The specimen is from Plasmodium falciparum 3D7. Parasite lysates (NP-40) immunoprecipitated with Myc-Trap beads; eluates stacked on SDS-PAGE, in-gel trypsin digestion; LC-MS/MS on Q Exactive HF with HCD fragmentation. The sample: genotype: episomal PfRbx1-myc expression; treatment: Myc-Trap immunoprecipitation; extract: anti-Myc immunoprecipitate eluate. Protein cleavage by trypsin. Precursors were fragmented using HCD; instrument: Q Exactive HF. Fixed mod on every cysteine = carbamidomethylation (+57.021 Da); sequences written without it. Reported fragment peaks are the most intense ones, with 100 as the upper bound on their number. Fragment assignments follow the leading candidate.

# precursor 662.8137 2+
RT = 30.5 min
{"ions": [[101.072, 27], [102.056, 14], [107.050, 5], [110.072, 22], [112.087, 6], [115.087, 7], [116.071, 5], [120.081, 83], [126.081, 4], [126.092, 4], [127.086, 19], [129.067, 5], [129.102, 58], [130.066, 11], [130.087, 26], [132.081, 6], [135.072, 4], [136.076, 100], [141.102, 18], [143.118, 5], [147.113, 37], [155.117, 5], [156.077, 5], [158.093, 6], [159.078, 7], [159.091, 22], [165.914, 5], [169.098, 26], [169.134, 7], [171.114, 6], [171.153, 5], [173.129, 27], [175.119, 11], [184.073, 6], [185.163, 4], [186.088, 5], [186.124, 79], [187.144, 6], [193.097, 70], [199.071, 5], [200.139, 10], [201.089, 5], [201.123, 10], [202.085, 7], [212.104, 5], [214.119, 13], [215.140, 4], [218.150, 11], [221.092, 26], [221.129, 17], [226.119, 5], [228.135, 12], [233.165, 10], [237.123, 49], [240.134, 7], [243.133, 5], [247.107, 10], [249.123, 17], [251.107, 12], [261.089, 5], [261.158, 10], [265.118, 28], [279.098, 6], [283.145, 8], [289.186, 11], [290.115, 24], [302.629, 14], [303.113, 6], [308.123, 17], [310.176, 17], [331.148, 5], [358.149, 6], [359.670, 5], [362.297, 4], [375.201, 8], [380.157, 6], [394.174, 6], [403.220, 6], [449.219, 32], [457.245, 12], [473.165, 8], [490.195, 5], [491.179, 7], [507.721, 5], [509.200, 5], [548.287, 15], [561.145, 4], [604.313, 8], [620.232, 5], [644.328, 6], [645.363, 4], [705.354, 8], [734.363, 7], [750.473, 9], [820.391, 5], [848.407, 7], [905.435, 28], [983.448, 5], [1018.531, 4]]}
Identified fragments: 147.113 is y1, 310.176 is y2, 457.245 is y3, 604.313 is y4, 705.354 is y5, 820.391 is y6, 983.448 is y7, 214.119 is b2, 129.102 is y1-H2O, 130.087 is y1-NH3, 186.124 is a2, 101.072 is imm(Q), 120.081 is imm(F), 136.076 is imm(Y)
Peptide call: NVQYDTFFYK [0.99]
Formula: C64H85N13O18 | Calculated mass: 1323.6136 Da | Precursor error: -0.5 ppm | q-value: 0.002 | Residues whose order the peaks leave open: N1-V2